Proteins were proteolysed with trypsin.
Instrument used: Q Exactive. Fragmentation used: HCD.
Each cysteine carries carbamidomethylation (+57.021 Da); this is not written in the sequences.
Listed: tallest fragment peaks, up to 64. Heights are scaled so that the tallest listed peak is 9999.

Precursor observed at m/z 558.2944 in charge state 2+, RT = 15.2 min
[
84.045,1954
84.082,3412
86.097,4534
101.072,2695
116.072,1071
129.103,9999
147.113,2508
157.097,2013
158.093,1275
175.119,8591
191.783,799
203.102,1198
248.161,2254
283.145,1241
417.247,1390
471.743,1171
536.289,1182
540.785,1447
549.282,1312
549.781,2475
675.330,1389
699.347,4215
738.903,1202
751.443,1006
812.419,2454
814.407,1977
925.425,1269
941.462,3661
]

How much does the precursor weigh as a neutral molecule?
Neutral mass: 1114.574 Da; formula: (m/z − 1.00728) × 2.

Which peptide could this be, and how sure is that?
GVQREEIER
ID confidence: 0.99

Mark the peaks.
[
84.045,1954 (Imm-E-H2O)
84.082,3412 (none)
86.097,4534 (Imm-L/I)
101.072,2695 (Imm-Q)
116.072,1071 (none)
129.103,9999 (a2+)
147.113,2508 (none)
157.097,2013 (b2+)
158.093,1275 (y1-NH3+)
175.119,8591 (y1+)
191.783,799 (none)
203.102,1198 (none)
248.161,2254 (none)
283.145,1241 (none)
417.247,1390 (y3+)
471.743,1171 (y7-NH3++)
536.289,1182 (none)
540.785,1447 (none)
549.282,1312 (precursor-H2O++)
549.781,2475 (precursor-NH3++)
675.330,1389 (y5+)
699.347,4215 (b6+)
738.903,1202 (none)
751.443,1006 (none)
812.419,2454 (b7+)
814.407,1977 (y6-NH3+)
925.425,1269 (none)
941.462,3661 (b8+)
]